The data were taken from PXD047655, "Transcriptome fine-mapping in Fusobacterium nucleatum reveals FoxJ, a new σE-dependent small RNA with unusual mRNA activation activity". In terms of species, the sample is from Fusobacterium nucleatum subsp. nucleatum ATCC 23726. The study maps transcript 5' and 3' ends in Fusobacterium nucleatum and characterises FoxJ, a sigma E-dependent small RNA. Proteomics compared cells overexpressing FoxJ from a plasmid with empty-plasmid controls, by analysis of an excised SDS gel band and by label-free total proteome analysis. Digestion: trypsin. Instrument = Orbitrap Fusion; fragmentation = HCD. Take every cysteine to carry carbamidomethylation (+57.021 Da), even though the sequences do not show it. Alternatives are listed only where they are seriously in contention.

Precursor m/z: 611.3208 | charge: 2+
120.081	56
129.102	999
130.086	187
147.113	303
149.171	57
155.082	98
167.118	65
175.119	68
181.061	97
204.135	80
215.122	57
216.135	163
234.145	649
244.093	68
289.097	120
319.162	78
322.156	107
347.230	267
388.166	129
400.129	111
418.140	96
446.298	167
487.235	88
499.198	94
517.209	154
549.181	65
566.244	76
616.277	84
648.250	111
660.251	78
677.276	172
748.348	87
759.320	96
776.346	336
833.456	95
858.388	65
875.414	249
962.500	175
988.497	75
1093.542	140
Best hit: KMECQVVLSK
Assignment confidence: confident, 99%
PTMs: only the fixed ones
Chemical formula: C51H92N14O16S2
Error: +1.1 ppm
Share of listed intensity explained: 81%
Bond coverage: 8 of 9
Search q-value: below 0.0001
Protein match: Oxidoreductase, NAD-binding domain protein (wlbA, D5RFG6)
Location: 50-59
Protein's organism: Fusobacterium nucleatum
Measured neutral mass: 1220.627 Da
Residues the ladder does not order: C4-Q5
Matched peaks: 147.113 -> y1 +K; 234.145 -> y2 +S; 347.230 -> y3 +L; 446.298 -> y4 +V; 833.456 -> y7 +CQV; 962.500 -> y8 +E; 1093.542 -> y9 +M; 677.276 -> b5; 776.346 -> b6 +V; 875.414 -> b7 +V; 988.497 -> b8 +L; 129.102 -> y1-18; 130.086 -> y1-17; 216.135 -> y2-18; 660.251 -> b5-17; 759.320 -> b6-17; 858.388 -> b7-17; 748.348 -> a6; 289.097 -> internal-CQ; 388.166 -> internal-CQV; 400.129 -> internal-ECQ-18; 418.140 -> internal-ECQ; 487.235 -> internal-CQVV; 517.209 -> internal-ECQV; 549.181 -> internal-MECQ